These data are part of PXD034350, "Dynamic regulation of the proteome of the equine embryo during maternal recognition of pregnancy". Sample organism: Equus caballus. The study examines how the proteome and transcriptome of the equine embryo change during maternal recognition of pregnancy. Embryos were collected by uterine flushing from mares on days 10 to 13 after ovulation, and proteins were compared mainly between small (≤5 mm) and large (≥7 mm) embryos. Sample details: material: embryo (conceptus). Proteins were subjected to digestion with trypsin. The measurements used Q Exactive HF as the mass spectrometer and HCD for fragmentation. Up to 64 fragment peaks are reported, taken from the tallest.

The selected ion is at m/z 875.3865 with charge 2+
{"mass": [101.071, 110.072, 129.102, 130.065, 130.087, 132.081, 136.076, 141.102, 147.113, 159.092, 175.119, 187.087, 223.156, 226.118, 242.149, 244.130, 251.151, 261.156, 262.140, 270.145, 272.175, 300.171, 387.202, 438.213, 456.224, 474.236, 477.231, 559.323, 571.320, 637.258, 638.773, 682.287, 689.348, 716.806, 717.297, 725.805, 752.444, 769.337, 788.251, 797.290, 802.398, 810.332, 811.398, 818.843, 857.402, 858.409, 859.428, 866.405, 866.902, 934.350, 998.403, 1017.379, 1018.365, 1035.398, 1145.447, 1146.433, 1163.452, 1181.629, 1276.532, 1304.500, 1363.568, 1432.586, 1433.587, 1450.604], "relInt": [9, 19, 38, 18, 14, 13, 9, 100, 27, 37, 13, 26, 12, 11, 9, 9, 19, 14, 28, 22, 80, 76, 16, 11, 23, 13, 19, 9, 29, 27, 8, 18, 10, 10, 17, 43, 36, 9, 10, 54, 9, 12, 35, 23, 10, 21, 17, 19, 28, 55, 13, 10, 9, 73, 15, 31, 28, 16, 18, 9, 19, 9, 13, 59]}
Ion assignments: [(147.113, "y1"), (262.140, "y2"), (477.231, "y4"), (637.258, "y5"), (797.290, "y6"), (934.350, "y7"), (1035.398, "y8"), (1163.452, "y9"), (1276.532, "y10"), (638.773, "y10++"), (1363.568, "y11"), (682.287, "y11++"), (1450.604, "y12"), (725.805, "y12++"), (818.843, "y13++"), (300.171, "b2"), (387.202, "b3"), (474.236, "b4"), (129.102, "y1-H2O"), (130.087, "y1-NH3"), (244.130, "y2-H2O"), (1017.379, "y8-H2O"), (1018.365, "y8-NH3"), (1145.447, "y9-H2O"), (1146.433, "y9-NH3"), (1432.586, "y12-H2O"), (1433.587, "y12-NH3"), (716.806, "y12-H2O++"), (717.297, "y12-NH3++"), (810.332, "y13-NH3++"), (456.224, "b4-H2O"), (272.175, "a2"), (242.149, "internal LQ"), (101.071, "imm(Q)"), (110.072, "imm(H)"), (159.092, "imm(W)")]
Match: LWSSLQTHC[+57.0215]C[+57.0215]SQDK - confident
Mods: carbamidomethylation on C9 and carbamidomethylation on C10 | Elemental formula: C72H112N22O25S2 | Monoisotopic mass: 1748.7610 Da | Explained intensity: 64% | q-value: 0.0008 | Observed mass: 1748.758 Da | Order not fixed by the main ion series: S11-Q12